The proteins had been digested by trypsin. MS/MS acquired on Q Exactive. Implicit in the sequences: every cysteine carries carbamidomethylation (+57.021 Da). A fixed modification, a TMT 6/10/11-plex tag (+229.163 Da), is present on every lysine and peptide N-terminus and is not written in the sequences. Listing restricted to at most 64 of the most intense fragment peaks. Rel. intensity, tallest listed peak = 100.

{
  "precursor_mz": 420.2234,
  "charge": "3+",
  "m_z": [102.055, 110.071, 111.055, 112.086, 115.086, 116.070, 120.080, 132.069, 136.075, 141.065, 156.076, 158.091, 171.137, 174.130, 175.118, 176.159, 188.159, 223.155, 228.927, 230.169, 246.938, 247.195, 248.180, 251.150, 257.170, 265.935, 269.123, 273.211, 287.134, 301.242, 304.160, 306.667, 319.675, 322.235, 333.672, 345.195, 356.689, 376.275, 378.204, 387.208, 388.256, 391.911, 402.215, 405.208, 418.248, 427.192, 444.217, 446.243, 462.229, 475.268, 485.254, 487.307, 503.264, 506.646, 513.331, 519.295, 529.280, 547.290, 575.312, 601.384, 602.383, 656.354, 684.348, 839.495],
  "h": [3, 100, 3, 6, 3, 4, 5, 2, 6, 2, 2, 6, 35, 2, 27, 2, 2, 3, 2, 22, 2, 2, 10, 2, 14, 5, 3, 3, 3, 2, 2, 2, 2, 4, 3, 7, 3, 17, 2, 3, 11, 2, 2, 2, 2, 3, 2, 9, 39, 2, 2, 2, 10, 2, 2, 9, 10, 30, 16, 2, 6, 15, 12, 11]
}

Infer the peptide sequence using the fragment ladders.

Neutral mass 1257.648 Da (precursor m/z 420.2234, 3+).

y-ion ladder, read starting at the C-terminus, from H2O plus a proton (19.018):
y1 175.118: +156.100 = R
y2 304.160: +129.042 = E
y3 405.208: +101.048 = T
y4 462.229: +57.021 = G
y5 575.312: +113.083 = L/I
MH+ minus the last y ion: 683.34 = an open gap

b series, read from the N-terminus, starting from a proton (1.007):
b1 345.195: +344.188 = D with the terminal +229.16
b2 446.243: +101.048 = T
b3 547.290: +101.047 = T
b4 684.348: +137.058 = H

With a calculated mass of 1257.652 Da, DTTHIGTER is the matched peptide. The steps do not tell L from I, so the letters chosen there are not shown by the ladders.

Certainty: 0.99
Marked peaks: 175.118 = y1; 304.160 = y2; 405.208 = y3; 462.229 = y4; 575.312 = y5; 356.689 = y6^2; 345.195 = b1; 446.243 = b2; 547.290 = b3; 684.348 = b4; 158.091 = y1-17; 287.134 = y2-17; 444.217 = y4-18; 529.280 = b3-18; 333.672 = b4-18^2; 418.248 = a2; 519.295 = a3; 656.354 = a4; 223.155 = int HI-28; 251.150 = int HI; 102.055 = imm E; 110.071 = imm H; 112.086 = imm R-17; 230.169 = intact tag